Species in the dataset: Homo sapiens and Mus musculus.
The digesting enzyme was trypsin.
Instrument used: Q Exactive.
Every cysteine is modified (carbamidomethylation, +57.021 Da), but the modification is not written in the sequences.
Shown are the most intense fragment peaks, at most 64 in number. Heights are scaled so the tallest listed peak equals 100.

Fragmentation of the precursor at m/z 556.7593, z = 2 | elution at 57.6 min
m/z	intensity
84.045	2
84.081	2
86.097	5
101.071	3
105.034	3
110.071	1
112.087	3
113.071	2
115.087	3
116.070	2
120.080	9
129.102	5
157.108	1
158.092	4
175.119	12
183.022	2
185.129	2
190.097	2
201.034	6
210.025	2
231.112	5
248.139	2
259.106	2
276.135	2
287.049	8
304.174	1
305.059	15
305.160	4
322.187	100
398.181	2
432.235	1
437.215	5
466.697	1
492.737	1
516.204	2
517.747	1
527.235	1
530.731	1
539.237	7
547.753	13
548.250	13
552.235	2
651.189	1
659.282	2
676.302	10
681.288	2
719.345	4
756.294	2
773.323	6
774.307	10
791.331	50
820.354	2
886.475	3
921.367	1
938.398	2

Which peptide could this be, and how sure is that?
QFREDDFR, probability 99%

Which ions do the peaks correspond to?
84.05 is Imm-E-H2O; 101.07 is a1; 112.09 is Imm-R-NH3; 120.08 is Imm-F; 157.11 is y1-H2O; 158.09 is y1-NH3; 175.12 is y1; 248.14 is a2; 259.11 is b2-NH3; 276.14 is b2; 304.17 is y2-H2O; 305.16 is y2-NH3; 322.19 is y2; 432.24 is b3; 437.22 is y3; 492.74 is y7++; 516.20 is int REDD; 547.75 is precursor-H2O++; 548.25 is precursor-NH3++; 552.24 is y4; 659.28 is b5-NH3; 676.30 is b5; 681.29 is y5; 773.32 is b6-H2O; 774.31 is b6-NH3; 791.33 is b6; 820.35 is y6-NH3; 921.37 is b7-NH3; 938.40 is b7

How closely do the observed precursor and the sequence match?
The error is -0.6 ppm relative to the theoretical m/z of 556.7596.

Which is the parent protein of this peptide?
Serine hydroxymethyltransferase, mitochondrial (SHMT2, P34897, Homo sapiens), residues 435 to 442 (other genes whose proteins hold it: 1).